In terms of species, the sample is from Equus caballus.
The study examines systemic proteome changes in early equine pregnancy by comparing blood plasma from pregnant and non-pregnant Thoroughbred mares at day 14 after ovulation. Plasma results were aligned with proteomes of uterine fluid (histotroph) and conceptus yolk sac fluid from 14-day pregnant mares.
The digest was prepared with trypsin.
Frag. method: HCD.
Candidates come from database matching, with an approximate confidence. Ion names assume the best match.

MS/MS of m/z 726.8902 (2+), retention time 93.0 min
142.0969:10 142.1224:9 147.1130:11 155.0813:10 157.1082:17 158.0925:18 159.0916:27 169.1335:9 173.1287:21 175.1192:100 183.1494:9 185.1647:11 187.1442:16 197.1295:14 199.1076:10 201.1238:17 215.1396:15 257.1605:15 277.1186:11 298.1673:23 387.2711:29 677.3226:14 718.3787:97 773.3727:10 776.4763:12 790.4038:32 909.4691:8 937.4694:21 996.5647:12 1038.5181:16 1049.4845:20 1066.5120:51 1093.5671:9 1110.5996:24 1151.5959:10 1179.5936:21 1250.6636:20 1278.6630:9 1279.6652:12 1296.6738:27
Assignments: y1+ +R (175.1192) | y3+ +LV (387.2711) | y6+ +LFE (776.4763) | y8+ +GY (996.5647) | y9+ +N (1110.5996) | y10+ +W (1296.6738) | b5+ (677.3226) | b6+ +L (790.4038) | b7+ +F (937.4694) | b8+ +E (1066.5120) | b9+ +L (1179.5936) | b10+ +V (1278.6630) | y1-H2O+ (157.1082) | y1-NH3+ (158.0925) | y2-NH3+ (257.1605) | y9-NH3+ (1093.5671) | y10-NH3+ (1279.6652) | b6-NH3+ (773.3727) | b8-NH3+ (1049.4845) | a7+ (909.4691) | a8+ (1038.5181) | a9+ (1151.5959) | a10+ (1250.6636) | p-NH3++ (718.3787) | internal FE (277.1186) | imm. W (159.0916)
Matches:
1. RWNGYLFELVR (prob. 99%)
Modifications: none; Calculated mass: 1451.7674 Da; Taxon: Equus caballus; Residues the ladder does not order: G4-Y5